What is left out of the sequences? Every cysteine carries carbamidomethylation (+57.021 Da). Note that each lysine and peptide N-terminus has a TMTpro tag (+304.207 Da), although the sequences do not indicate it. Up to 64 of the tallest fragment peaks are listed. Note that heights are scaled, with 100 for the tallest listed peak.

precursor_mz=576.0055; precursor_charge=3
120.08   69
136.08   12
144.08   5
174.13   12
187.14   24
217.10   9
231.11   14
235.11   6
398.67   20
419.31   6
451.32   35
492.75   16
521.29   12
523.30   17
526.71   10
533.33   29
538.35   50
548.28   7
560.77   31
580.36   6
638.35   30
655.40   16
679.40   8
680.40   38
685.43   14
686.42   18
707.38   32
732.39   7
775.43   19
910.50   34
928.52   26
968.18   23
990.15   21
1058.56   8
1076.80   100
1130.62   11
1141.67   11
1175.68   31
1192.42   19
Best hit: LDFFTIFSK [confident]
Formula: C72[13C]14H130N12[15N]4O20
Calculated mass: 1724.9998 Da
Error: -3.0 ppm
Matched intensity: 38%
Protein's organism: Homo sapiens
Order not shown by the fragments: L1-D2, F4-T5
Fragment annotation: 120.08 Imm-F, 451.32 y_1, 533.33 b_2, 538.35 y_2, 680.40 b_3, 685.43 y_3, 910.50 b_5-H2O, 928.52 b_5, 1175.68 y_7-H2O

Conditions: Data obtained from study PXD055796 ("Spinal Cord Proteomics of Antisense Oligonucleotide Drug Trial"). Derived from Homo sapiens. Recorded for this sample: run type: fraction series; material: spinal cord tissue; extract: high-pH reversed-phase peptide fraction; fraction: 56. Digestion enzyme: trypsin. Acquisition details: instrument Orbitrap Astral, fragmentation HCD.